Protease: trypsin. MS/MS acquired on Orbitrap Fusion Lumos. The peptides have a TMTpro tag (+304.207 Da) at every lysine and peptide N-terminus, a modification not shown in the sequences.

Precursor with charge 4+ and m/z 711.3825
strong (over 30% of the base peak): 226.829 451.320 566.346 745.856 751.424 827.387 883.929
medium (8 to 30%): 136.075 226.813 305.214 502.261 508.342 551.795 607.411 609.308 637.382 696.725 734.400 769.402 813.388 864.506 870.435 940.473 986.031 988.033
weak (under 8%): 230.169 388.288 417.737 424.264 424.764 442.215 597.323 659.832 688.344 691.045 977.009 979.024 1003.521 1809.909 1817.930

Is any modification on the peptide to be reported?
The answer is no.

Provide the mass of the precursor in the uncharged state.
Mass (neutral) 2841.501 Da, computed as (m/z − 1.00728) × 4.

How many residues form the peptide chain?
20 residues long.

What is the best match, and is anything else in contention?
AEYTPHVDTGDYIIVLNADK
Estimated confidence: 0.99

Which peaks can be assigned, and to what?
136.075 is Imm-Y | 305.214 is intact tag | 451.320 is y1 | 502.261 is b6++ | 551.795 is b7++ | 566.346 is y2 | 609.308 is b8++ | 637.382 is y3 | 659.832 is b9++ | 688.344 is b10++ | 734.400 is y4-NH3 | 745.856 is b11++ | 751.424 is y4 | 769.402 is b4 | 827.387 is b12++ | 864.506 is y5 | 883.929 is b13++ | 940.473 is b14++ | 1003.521 is b6

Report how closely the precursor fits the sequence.
Error -1.3 ppm vs. calculated m/z 711.3834.

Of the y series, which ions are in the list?
y1, y2, y3, y4 and y5.

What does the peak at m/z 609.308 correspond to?
m/z 609.308 represents b8++, namely the first 8 residues (AEYTPHVD), charge 2+.

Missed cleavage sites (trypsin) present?
There are none.